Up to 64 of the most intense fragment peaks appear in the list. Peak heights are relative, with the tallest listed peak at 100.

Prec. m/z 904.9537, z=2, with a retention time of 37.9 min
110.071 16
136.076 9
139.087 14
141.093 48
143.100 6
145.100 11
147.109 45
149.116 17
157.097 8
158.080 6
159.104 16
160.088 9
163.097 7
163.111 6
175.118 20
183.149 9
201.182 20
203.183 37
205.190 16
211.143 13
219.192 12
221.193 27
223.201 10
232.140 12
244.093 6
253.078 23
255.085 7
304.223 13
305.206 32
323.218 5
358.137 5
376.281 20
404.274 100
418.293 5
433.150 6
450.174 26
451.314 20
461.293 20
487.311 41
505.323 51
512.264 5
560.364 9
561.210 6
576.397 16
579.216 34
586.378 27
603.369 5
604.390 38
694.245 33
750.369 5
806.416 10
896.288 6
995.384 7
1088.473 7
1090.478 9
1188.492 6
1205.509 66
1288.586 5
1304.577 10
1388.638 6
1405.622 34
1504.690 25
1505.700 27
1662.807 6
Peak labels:
404.274  b1
1205.509  y10
505.323  b2
487.311  b2-H2O
604.390  b3
579.216  y4
1405.622  y12
694.245  y5
586.378  b3-H2O
450.174  y3
376.281  a1
576.397  a3
211.143  internal-PI
1304.577  y11
183.149  internal-PI-CO
995.384  y8
561.210  y4-H2O
433.150  y3-NH3
1188.492  y10-NH3
896.288  y7
Assignment: [iTRAQ8plex]-VTVPIVSDDEC[Carbamidomethyl]RD 0.99
Formula: C68[13C]7H125N20[15N]O28S
Error: -0.0 ppm
Share of listed intensity explained: 47%
Bond coverage: 8 of 12
Observed mass: 1807.893 Da
Residues whose order the peaks leave open: P4-I5, S7-D8, C11-D13

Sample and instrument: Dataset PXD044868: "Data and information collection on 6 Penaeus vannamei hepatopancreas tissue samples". This one is from Penaeus vannamei. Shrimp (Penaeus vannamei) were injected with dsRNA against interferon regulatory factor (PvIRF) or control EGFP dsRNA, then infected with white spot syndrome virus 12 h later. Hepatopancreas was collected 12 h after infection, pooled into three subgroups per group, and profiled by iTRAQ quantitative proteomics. Sample conditions: material: hepatopancreas; treatment: white spot syndrome virus infection; time: 12 h post infection. Enzyme: trypsin. Instrument | Q Exactive HF.